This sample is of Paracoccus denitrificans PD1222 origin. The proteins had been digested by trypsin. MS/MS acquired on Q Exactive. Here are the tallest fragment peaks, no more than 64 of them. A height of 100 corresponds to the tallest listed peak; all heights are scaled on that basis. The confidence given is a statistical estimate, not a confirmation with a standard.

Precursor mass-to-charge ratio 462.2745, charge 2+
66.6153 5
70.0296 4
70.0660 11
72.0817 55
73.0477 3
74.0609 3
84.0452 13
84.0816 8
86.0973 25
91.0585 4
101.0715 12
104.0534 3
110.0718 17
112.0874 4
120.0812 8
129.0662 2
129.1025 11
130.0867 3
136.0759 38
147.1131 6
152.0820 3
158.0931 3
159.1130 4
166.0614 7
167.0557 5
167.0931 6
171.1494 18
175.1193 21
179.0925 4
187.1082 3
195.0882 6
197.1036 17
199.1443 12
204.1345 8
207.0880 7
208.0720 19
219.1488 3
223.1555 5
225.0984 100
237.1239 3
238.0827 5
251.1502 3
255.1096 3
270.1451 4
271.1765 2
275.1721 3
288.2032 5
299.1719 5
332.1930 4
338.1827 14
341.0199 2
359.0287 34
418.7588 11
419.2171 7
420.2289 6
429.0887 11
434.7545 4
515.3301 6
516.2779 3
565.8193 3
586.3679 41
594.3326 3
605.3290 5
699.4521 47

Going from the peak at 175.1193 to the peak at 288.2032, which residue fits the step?
The interval measures 113.0839 and matches leucine or isoleucine (L/I), residue mass 113.0841.

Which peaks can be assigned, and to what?
L/I immonium 86.0973
H immonium 110.0718
R-NH3 immonium 112.0874
y1-NH3+ 158.0931
y1+ 175.1193
a2+ 197.1036
b2-H2O+ 207.0880
internal HI-CO 223.1555
b2+ 225.0984
internal HI 251.1502
y2-NH3+ 271.1765
y2+ 288.2032
internal IAN 299.1719
b3+ 338.1827
y7++ 418.7588
y4+ 515.3301
y5+ 586.3679
y6+ 699.4521

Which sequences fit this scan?
SHIANLLR (secure, 99%)